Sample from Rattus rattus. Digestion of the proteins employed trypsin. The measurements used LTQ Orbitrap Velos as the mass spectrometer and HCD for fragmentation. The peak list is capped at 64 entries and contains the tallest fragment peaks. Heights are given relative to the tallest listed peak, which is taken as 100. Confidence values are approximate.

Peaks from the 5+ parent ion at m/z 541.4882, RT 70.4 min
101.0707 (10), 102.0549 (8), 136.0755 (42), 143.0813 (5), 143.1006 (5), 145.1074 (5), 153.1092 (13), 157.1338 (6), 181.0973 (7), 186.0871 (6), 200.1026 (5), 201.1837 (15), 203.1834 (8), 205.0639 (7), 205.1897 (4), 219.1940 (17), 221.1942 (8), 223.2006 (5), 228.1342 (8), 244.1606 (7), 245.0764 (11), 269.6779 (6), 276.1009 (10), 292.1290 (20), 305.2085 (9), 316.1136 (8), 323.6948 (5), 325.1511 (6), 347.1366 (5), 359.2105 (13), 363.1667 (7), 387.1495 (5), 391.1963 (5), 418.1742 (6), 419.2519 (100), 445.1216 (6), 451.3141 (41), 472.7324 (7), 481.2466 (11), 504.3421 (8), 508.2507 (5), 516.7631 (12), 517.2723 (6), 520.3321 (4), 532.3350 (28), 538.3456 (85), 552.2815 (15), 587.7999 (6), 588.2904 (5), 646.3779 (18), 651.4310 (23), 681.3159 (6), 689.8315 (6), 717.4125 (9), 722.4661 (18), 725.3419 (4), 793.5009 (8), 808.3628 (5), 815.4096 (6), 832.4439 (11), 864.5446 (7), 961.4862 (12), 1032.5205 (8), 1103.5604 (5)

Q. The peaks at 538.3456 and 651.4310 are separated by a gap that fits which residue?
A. The distance between the peaks is 113.0854, which fits the residue mass of leucine or isoleucine (L/I), 113.0841.

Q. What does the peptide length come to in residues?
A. Residue count: 21.

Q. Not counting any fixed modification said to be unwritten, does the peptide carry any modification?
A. Yes, it is modified: an iTRAQ 8-plex tag on the N-terminus, oxidation on M10 and an iTRAQ 8-plex tag on K21.

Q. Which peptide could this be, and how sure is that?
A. [iTRAQ8plex]-NINADEAAAM[Oxidation]GAVYQAAALSK[iTRAQ8plex] (99%)

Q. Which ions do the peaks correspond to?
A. y1 (451.3141), y2 (538.3456), y2(2+) (269.6779), y3 (651.4310), y4 (722.4661), y5 (793.5009), y6 (864.5446), b1 (419.2519), b2 (532.3350), b3 (646.3779), b4 (717.4125), b5 (832.4439), b6 (961.4862), b7 (1032.5205), b8 (1103.5604), y2-H2O (520.3321), b5-NH3 (815.4096), a2 (504.3421), internal AA (143.0813), internal NA (186.0871), internal QA (200.1026), internal M[Oxidation]G (205.0639), internal IN (228.1342), internal DE (245.0764), internal AM[Oxidation]G (276.1009), internal YQ (292.1290), internal ADE (316.1136), internal AAM[Oxidation]G (347.1366), internal YQA (363.1667), internal ADEA (387.1495), internal VYQ (391.1963), immonium Q (101.0707), immonium E (102.0549), immonium Y (136.0755), cleaved tag (305.2085)

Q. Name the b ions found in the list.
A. b1, b2, b3, b4, b5, b6, b7 and b8.

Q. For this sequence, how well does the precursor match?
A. theoretical_mz=541.4905; error=-4.2 ppm.

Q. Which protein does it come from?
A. Hypoxia up-regulated protein 1 (Hyou1, Q63617, Rattus norvegicus), residues 408 to 428.